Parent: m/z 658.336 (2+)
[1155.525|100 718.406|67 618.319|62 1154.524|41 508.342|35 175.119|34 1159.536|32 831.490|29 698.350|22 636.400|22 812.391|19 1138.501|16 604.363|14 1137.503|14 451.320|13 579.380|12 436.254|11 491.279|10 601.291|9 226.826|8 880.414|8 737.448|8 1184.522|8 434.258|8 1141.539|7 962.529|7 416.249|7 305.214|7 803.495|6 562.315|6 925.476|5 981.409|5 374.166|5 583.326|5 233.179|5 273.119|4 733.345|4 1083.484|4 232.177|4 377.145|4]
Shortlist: {"[+304.2071]-MFDNLTDR": 0.99}
PTMs: a TMTpro tag on the N-terminus | Molecular formula: C50[13C]7H91N13[15N]2O18S | Monoisotopic mass: 1314.6563 Da | Matched intensity: 30% | Cleavages seen: 6 of 7 | Measured neutral mass: 1314.657 Da | Stretches of unproven order: T6-D7
Fragment matches: 175.119: y1 | 273.119: y2-NH3 | 305.214: tag ion | 374.166: y3-NH3 | 377.145: FDN internal | 436.254: b1 | 583.326: b2 | 601.291: y5-NH3 | 618.319: y5 | 698.350: b3 | 733.345: y6 | 812.391: b4 | 880.414: y7 | 925.476: b5 | 1141.539: b7
Likely also present: [+304.2071]-EGLNIMSGETGAGK[+304.2071]/3 at m/z 658.03, with 451.320: y1 | 491.279: b2 | 508.342: y2 | 579.380: y3 | 604.363: b3 | 636.400: y4 | 718.406: b4 | 737.448: y5 | 831.490: b5 | 962.529: b6

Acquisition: Proteolysis: trypsin. The mass spectrometer was Orbitrap Fusion Lumos.